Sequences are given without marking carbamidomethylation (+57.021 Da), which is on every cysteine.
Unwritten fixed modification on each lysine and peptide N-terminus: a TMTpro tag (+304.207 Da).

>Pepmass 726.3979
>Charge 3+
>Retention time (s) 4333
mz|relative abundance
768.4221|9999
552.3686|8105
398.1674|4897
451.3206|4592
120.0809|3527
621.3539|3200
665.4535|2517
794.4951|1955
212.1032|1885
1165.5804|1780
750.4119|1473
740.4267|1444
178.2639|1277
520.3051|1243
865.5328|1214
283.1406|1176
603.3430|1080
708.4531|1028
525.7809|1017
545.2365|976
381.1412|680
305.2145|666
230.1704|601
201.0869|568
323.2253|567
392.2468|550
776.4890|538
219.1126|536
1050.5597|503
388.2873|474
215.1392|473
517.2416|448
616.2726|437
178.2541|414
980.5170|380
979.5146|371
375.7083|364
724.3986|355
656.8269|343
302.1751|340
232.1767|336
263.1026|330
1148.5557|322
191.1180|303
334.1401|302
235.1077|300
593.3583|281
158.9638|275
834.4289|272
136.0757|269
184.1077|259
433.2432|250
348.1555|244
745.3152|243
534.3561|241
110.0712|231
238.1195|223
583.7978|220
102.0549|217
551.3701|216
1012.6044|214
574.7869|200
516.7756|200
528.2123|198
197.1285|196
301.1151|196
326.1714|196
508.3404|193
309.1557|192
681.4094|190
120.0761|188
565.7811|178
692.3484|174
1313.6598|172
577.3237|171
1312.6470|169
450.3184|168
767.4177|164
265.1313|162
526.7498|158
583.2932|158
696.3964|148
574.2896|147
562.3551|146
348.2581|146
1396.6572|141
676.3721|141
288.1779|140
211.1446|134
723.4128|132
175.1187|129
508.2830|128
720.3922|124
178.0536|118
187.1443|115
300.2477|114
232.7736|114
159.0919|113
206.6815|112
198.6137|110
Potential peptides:
1. SQTFPNADFAEITK	99%
Mods: only the fixed ones
Molecular formula: C86[13C]14H155N19[15N]4O30
Theoretical neutral mass: 2176.1661 Da
Precursor error: +2.6 ppm
Bonds covered: 12 of 13
Protein match: Albumin (Alb, P07724)
Order not fixed by the main ion series: P5-N6
Peak identities: imm. E at 102.05 | imm. F at 120.08 | PN-CO internal at 184.11 | IT-CO internal at 187.14 | FA-CO internal at 191.12 | IT-H2O internal at 197.13 | AE internal at 201.09 | PN internal at 212.10 | IT internal at 215.14 | FA internal at 219.11 | DF-CO internal at 235.11 | DF internal at 263.10 | PNA internal at 283.14 | NAD internal at 301.12 | cleaved tag at 305.21 | ADF internal at 334.14 | FAE internal at 348.16 | b1 at 392.25 | PNAD internal at 398.17 | y1 at 451.32 | b2 at 520.31 | y2-H2O at 534.36 | PNADF internal at 545.24 | y2 at 552.37 | a3 at 593.36 | b3-H2O at 603.34 | PNADFA internal at 616.27 | b3 at 621.35 | y3 at 665.45 | precursor-H2O 3+ at 720.39 | a4 at 740.43 | b4-H2O at 750.41 | b4 at 768.42 | y4-H2O at 776.49 | y4 at 794.50 | y5 at 865.53 | b6 at 979.51 | b6 M+1 at 980.52 | y6 at 1012.60 | b7 at 1050.56 | b8-NH3 at 1148.56 | b8 at 1165.58 | b9 at 1312.65 | b9 M+1 at 1313.66

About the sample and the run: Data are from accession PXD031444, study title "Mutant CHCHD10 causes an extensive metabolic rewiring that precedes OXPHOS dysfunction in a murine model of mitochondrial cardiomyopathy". Sampled organism(s): Mus musculus. Sample details: material: heart. Enzyme used for proteolysis: trypsin. Instrument and fragmentation method: Orbitrap Fusion Lumos, HCD.